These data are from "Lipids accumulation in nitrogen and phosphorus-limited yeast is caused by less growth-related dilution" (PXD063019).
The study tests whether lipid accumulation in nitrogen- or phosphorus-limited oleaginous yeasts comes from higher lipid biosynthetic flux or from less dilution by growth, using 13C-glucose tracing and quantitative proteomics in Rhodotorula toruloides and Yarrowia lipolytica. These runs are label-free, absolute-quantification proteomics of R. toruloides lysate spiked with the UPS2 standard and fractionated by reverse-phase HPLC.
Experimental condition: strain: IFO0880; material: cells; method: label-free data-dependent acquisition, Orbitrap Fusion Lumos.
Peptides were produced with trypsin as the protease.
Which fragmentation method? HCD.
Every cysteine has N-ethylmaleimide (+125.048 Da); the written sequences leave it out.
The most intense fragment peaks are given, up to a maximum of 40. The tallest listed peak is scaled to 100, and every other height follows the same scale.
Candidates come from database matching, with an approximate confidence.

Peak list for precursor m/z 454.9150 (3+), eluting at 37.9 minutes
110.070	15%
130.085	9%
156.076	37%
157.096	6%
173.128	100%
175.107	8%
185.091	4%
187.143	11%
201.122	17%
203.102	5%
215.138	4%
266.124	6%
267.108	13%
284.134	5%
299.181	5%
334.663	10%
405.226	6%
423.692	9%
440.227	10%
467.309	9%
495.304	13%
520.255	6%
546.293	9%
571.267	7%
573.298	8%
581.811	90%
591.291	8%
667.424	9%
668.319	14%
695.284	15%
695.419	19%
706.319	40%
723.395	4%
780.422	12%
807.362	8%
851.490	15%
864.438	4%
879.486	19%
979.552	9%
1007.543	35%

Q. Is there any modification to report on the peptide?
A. None.

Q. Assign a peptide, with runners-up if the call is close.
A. SLAARPVPMGVQH (confidence 99%)

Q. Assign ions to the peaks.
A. 110.070 -> imm. H; 156.076 -> y1; 157.096 -> int. GV; 173.128 -> a2; 201.122 -> b2; 266.124 -> y2-H2O; 267.108 -> y2-NH3; 284.134 -> y2; 299.181 -> int. AAR; 334.663 -> y6^2+; 440.227 -> y4; 546.293 -> y10^2+; 571.267 -> y5; 573.298 -> y11-NH3^2+; 581.811 -> y11^2+; 667.424 -> a7; 668.319 -> y6; 695.419 -> b7; 864.438 -> y8

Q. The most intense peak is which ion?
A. m/z 173.128, ion a2, the first 2 residues (SL), charge 1+, minus CO.

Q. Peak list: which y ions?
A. y1, y2, y4, y5, y6, y8, y10 and y11.

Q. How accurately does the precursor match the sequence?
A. The computed m/z is 454.9152; the error is therefore -0.5 ppm.